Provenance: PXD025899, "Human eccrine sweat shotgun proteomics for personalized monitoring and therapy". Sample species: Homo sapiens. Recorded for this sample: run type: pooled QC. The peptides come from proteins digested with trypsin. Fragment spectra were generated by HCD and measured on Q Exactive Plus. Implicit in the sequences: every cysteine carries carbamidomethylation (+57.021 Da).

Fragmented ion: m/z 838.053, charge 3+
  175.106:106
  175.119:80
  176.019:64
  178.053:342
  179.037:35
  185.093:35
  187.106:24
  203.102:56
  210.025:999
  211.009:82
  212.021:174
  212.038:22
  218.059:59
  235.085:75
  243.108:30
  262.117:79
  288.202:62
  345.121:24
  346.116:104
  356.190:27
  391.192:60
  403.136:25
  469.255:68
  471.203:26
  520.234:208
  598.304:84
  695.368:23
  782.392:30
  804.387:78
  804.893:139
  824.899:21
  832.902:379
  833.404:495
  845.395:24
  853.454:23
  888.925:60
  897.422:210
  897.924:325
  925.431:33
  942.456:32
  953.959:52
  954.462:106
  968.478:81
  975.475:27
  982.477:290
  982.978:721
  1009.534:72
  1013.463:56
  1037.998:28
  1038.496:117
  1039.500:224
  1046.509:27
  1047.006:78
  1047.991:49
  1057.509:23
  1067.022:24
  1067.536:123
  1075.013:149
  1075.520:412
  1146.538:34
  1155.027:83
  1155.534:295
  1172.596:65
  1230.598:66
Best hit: TTCGQ(+0.98)GLEGPWERPPPLDESER
Posterior probability: 0.50
Alternative assignments: TTCGQGLEGPWERPPPLDESER picked at isotope +1, 0.45
A deamidated peptide is hard to tell from a heavier isotope of the unmodified one.
From protein: Protein phosphatase 1 regulatory subunit 1B (PPP1R1B, Q9UD71) | Protein positions: 153-174 | Neutral mass: 2511.137 Da
Identified fragments for the leading candidate: a2 at 175.106; y1 at 175.119; b2-H2O at 185.093; b2 at 203.102; b3-H2O at 345.121; y3 at 391.192; y4 at 520.234; y10²⁺ at 598.304; y13²⁺ at 804.387; y13²⁺ M+1 at 804.893; y14²⁺ at 832.902; y14²⁺ M+1 at 833.404; y7 at 845.395; y15-NH3²⁺ at 888.925; y15²⁺ at 897.422; y15²⁺ M+1 at 897.924; y8-NH3 at 925.431; y8 at 942.456; y16²⁺ at 953.959; y16²⁺ M+1 at 954.462; y17²⁺ at 982.477; y18-H2O²⁺ at 1037.998; y18-NH3²⁺ at 1038.496; y9 at 1039.500; y18²⁺ at 1047.006; y19²⁺ at 1075.520; y20²⁺ at 1155.534